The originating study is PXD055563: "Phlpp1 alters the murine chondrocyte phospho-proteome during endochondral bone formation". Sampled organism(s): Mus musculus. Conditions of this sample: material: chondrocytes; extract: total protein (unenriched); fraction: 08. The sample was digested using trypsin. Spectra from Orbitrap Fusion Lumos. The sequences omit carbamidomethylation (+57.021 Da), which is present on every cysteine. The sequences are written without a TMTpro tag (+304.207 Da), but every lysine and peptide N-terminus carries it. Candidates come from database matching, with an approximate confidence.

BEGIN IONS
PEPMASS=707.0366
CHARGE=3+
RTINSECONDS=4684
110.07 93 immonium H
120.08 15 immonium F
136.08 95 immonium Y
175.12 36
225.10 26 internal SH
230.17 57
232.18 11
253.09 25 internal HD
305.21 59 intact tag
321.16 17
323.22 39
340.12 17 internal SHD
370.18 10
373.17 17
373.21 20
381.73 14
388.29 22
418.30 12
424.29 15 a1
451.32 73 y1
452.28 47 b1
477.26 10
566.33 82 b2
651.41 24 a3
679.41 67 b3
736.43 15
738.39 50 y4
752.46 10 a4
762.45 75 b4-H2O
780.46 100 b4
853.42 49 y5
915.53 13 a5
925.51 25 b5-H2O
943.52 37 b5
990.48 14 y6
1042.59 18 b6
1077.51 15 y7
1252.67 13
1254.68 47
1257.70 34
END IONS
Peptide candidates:
#1 FNLTYVSHDGDDK | 0.99
PTMs: only the fixed ones; Theoretical neutral mass: 2118.0879 Da; Backbone bonds with an ion: 10 of 12; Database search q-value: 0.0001; From protein: Threonine--tRNA ligase 1, cytoplasmic (Tars1, Q9D0R2); Residues: 570-582; Taxon: Mus musculus; Order not shown by the fragments: G10-D12